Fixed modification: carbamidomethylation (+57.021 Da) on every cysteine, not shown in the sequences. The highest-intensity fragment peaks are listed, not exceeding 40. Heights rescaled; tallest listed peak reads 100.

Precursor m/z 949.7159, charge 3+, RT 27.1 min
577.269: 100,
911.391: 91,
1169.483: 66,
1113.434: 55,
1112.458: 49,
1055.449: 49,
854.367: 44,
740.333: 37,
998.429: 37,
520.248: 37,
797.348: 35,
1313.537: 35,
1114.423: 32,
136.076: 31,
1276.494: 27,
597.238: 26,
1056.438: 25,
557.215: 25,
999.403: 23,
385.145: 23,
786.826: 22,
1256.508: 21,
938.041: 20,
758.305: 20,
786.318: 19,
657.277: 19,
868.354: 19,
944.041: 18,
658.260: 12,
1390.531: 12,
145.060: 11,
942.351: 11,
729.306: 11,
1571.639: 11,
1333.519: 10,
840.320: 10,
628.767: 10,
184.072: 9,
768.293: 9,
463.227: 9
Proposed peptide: SGGSGGGHSGGSGGNYGGGSGSGGGSGGGYGGGSGSR
Reliability: 99%
Modified residues: none
Chemical formula: C107H159N43O50
Monoisotopic mass: 2846.1221 Da
Mass error: +1.3 ppm
Cleavages seen: 21 of 36
Neutral mass: 2846.126 Da
Fragment assignments:
136.076 → imm Y
145.060 → b2
184.072 → b3-H2O
385.145 → b6-H2O
463.227 → y5
520.248 → y6
557.215 → b15²⁺
577.269 → y7
597.238 → b8
628.767 → y16²⁺
657.277 → y17²⁺
658.260 → b17-H2O²⁺
729.306 → y19²⁺
740.333 → y8
786.318 → y21²⁺
786.826 → y21²⁺ 13C
797.348 → y9
854.367 → y10
911.391 → y11
942.351 → b13
944.041 → parent-NH3³⁺
998.429 → y12
999.403 → b14
1055.449 → y13
1112.458 → y14
1113.434 → b15
1169.483 → y15
1256.508 → y16
1276.494 → b16
1313.537 → y17
1333.519 → b17
1390.531 → b18
1571.639 → y21

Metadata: Sample: Homo sapiens. Note that fragmentation was by HCD.